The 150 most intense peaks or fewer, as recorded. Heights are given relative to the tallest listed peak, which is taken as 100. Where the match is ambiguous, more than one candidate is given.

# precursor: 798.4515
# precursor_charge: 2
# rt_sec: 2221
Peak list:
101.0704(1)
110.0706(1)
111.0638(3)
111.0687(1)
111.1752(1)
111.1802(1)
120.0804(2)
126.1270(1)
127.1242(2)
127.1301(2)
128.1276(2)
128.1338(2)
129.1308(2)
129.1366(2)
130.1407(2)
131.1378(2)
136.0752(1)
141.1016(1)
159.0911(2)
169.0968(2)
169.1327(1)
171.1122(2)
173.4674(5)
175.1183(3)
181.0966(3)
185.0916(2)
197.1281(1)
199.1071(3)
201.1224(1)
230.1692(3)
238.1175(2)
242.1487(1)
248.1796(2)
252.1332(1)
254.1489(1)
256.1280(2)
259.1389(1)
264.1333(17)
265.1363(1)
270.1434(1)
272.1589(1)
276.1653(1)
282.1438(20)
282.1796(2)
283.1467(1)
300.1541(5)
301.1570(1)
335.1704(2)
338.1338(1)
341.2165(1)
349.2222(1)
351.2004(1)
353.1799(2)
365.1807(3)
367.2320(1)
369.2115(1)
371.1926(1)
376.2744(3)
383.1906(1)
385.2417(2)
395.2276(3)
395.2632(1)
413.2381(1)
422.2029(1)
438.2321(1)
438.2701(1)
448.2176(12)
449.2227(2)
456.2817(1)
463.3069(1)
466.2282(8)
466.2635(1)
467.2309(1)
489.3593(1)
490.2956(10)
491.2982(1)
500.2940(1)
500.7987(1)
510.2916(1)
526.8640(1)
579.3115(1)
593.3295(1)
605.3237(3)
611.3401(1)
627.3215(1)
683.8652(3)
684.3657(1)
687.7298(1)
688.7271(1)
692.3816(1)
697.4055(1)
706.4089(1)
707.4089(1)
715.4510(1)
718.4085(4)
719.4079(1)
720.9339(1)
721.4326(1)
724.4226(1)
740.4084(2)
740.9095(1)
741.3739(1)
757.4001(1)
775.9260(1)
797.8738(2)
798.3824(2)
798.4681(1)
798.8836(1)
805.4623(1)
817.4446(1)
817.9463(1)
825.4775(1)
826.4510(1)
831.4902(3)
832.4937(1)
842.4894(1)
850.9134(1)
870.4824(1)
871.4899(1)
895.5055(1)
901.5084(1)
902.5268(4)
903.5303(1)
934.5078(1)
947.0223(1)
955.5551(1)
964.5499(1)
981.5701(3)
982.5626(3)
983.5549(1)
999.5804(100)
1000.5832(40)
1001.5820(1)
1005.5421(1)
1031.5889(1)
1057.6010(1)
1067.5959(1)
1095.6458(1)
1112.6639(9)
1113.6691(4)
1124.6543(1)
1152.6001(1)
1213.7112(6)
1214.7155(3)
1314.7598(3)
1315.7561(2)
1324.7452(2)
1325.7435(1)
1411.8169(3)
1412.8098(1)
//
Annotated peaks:
126.1270 → tag reporter
127.1242 → tag reporter
127.1301 → tag reporter
128.1276 → tag reporter
128.1338 → tag reporter
129.1308 → tag reporter
129.1366 → tag reporter
130.1407 → tag reporter
131.1378 → tag reporter
141.1016 → int(AP-CO)
169.0968 → int(AP)
171.1122 → int(PT-CO)
175.1183 → y1
181.0966 → int(PT-H2O)
185.0916 → b2
199.1071 → int(PT)
252.1332 → int(APT-H2O)
254.1489 → a3
259.1389 → y2-NH3
264.1333 → b3-H2O
265.1363 → b3-H2O M+1
270.1434 → int(APT)
276.1653 → y2
282.1438 → b3
282.1796 → int(LPA)
283.1467 → b3 M+1
300.1541 → int(PTT)
301.1570 → int(PTT) M+1
365.1807 → b4-H2O
371.1926 → int(APTT)
383.1906 → b4
395.2632 → int(LPAL)
413.2381 → int(PTTL)
466.2282 → b5-H2O
467.2309 → b5-H2O M+1
490.2956 → y4
491.2982 → y4 M+1
500.2940 → y9++
500.7987 → y9++ M+1
510.2916 → int(PTTLP)
579.3115 → b6-H2O
605.3237 → y5
611.3401 → int(PALLDT)
697.4055 → y13-H2O++
706.4089 → y13++
718.4085 → y6
719.4079 → y6 M+1
831.4902 → y7
832.4937 → y7 M+1
902.5268 → y8
903.5303 → y8 M+1
981.5701 → y9-H2O
982.5626 → y9-NH3
999.5804 → y9
1000.5832 → y9 M+1
1001.5820 → y9 M+2
1095.6458 → y10-NH3
1112.6639 → y10
1113.6691 → y10 M+1
1213.7112 → y11
1214.7155 → y11 M+1
1314.7598 → y12
1315.7561 → y12 M+1
1411.8169 → y13
1412.8098 → y13 M+1
Call: [Acetyl]-AAPTTLPALLDTLTR
Estimated probability: 99%
Chemical formula: C71H122N18O23
Error: -2.9 ppm
Bond coverage: 12 of 14
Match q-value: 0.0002
Precursor neutral mass: 1594.888 Da
Residues whose order the peaks leave open: A1-A2, T12-L13

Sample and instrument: The sample analysed here came from Thermochaetoides thermophila. Sample conditions: strain: CGMCC 3.17990; material: mycelium; medium: CCM medium; time: 3 days growth; temperature: 30, 50 and 55 °C mixed in one TMT set; fraction: 14. The protease here was trypsin. Spectra were recorded on Q Exactive Plus using HCD fragmentation.